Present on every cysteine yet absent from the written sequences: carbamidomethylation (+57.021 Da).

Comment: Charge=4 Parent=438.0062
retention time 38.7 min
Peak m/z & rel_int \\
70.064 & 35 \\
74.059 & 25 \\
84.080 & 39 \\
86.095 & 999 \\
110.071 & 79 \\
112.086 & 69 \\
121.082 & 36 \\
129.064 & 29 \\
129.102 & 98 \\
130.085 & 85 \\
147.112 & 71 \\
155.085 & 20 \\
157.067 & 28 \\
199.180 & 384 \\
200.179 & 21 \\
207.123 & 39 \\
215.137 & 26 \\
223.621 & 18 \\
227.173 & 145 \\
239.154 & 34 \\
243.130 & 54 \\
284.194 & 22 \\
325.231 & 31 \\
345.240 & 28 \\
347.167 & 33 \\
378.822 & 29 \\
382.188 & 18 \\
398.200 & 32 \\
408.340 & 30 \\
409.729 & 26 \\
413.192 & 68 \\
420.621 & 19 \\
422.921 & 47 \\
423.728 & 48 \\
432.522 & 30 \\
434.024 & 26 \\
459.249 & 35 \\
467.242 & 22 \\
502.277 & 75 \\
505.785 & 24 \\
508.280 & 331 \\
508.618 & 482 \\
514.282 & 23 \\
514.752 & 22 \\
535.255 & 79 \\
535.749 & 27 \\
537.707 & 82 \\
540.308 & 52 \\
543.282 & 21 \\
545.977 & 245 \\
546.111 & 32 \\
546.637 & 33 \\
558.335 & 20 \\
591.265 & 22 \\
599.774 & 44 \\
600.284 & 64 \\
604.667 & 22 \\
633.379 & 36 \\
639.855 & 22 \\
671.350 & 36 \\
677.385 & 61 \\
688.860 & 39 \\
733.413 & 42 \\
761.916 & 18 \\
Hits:
  LLGAEVRPVHSGTATLK: 0.75
  something else: 0.25
Neutral mass: 1747.996 Da
Peaks accounted for: 86.095 -> imm. L/I, 508.618 -> y15+++ iso1, 199.180 -> a2+, 508.280 -> y15+++, 545.977 -> y16+++, 227.173 -> b2+, 129.102 -> y1-H2O+, 130.085 -> y1-NH3+, 110.071 -> imm. H, 147.112 -> y1+, 112.086 -> imm. R-NH3, 677.385 -> y7+, 733.413 -> y14++, 84.080 -> imm. K-NH3, 633.379 -> y12++, 70.064 -> imm. P, 129.064 -> GA internal, 215.137 -> TL internal, 409.729 -> y16++++, 74.059 -> y1++, 505.785 -> y10++, 284.194 -> b3+, 761.916 -> y15++

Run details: The analysed material came from Morus alba. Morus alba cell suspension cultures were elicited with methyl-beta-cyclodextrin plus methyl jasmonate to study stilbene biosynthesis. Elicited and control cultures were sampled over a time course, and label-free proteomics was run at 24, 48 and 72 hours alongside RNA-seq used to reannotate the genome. Recorded for this sample: material: suspension culture cells; extract: total protein, phenol extraction, tryptic digest; time: 48 h. Proteolytic enzyme: trypsin. MS2 spectra: CID, acquired on 6550 iFunnel Q-TOF LC/MS.